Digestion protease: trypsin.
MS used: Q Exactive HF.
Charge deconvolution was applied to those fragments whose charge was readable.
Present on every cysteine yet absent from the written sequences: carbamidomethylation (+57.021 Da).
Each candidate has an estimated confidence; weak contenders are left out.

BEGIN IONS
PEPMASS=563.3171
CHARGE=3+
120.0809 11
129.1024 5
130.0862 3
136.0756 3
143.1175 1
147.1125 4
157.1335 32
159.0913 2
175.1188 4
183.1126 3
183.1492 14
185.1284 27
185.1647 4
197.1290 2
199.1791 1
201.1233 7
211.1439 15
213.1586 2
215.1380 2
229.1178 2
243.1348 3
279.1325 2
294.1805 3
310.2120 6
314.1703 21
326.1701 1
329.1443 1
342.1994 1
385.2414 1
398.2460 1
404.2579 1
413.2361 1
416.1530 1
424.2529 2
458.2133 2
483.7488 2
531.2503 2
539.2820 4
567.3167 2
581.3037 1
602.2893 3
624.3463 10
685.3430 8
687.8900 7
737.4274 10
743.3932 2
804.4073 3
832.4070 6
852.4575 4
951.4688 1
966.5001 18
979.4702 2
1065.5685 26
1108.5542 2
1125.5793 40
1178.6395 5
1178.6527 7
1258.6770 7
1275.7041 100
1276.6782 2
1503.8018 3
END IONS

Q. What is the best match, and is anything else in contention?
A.
* ALEVPLVNDLGYTKR (prob. 0.99)

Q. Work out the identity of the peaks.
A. 1275.70 [y11]; 157.13 [a2]; 185.13 [b2]; 1065.57 [y9]; 314.17 [b3]; 966.50 [y8]; 211.14 [internal PL]; 183.15 [internal PL-CO]; 624.35 [y5]; 737.43 [y6]; 1258.68 [y11-NH3]; 687.89 [y12++]; 201.12 [internal EV-CO]; 1178.65 [y10]; 310.21 [internal VPL]; 175.12 [y1]; 852.46 [y7]; 539.28 [internal PLVND]; 185.16 [internal LV-CO]; 243.13 [internal LE]; 136.08 [imm(Y)]; 1503.80 [y13]; 197.13 [internal VP]; 229.12 [internal EV]; 424.25 [internal PLVN]; 215.14 [internal LE-CO]; 483.75 [y8++]; 213.16 [internal LV]; 413.24 [b4]; 385.24 [a4]; 329.14 [internal VND]; 404.26 [y3]; 326.17 [internal EVP]; 342.20 [internal LEV]

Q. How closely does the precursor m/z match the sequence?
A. The calculated m/z equals 563.3174; accordingly, the error equals -0.6 ppm.

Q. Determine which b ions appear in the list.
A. b2, b3 and b4.

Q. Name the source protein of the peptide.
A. Transcriptional corepressor SEUSS (SEU, Q8W234), residues 517 to 531 (other genes whose proteins hold it: 5).